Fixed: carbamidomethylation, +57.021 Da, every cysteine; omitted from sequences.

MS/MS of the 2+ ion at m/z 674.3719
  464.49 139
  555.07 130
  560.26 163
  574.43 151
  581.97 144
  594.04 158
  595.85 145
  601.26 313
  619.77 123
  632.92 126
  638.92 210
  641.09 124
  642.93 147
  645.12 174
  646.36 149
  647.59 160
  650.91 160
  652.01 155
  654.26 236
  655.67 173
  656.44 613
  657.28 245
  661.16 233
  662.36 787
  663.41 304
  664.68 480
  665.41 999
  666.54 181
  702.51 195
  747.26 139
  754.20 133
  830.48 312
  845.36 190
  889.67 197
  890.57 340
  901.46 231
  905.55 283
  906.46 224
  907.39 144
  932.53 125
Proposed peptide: TVFVAGATGQIGAR [high]
Modified residues: none
Elemental formula: C59H98N18O18
Precursor mass error: -1.0 ppm
Intensity explained: 26%
Cleavages seen: 6 of 13
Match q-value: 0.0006
Assigned peaks:
  464.49 139 (n/a)
  555.07 130 (n/a)
  560.26 163 (n/a)
  574.43 151 (y12^2)
  581.97 144 (n/a)
  594.04 158 (n/a)
  595.85 145 (n/a)
  601.26 313 (y6)
  619.77 123 (n/a)
  632.92 126 (n/a)
  638.92 210 (n/a)
  641.09 124 (n/a)
  642.93 147 (n/a)
  645.12 174 (n/a)
  646.36 149 (n/a)
  647.59 160 (n/a)
  650.91 160 (n/a)
  652.01 155 (n/a)
  654.26 236 (n/a)
  655.67 173 (n/a)
  656.44 613 (n/a)
  657.28 245 (n/a)
  661.16 233 (n/a)
  662.36 787 (n/a)
  663.41 304 (n/a)
  664.68 480 (n/a)
  665.41 999 (parent-H2O^2)
  666.54 181 (n/a)
  702.51 195 (y7)
  747.26 139 (b8)
  754.20 133 (n/a)
  830.48 312 (y9)
  845.36 190 (n/a)
  889.67 197 (n/a)
  890.57 340 (n/a)
  901.46 231 (y10)
  905.55 283 (n/a)
  906.46 224 (n/a)
  907.39 144 (n/a)
  932.53 125 (b10)

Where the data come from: Organism of origin: Ceratopteris richardii. Conditions of this sample: run type: fraction series; material: frond extract; extract: native extract, size exclusion chromatography. The peptides result from digestion with trypsin. Spectrometer: Orbitrap Fusion. MS2 resolution: low (0.5 m/z tolerance).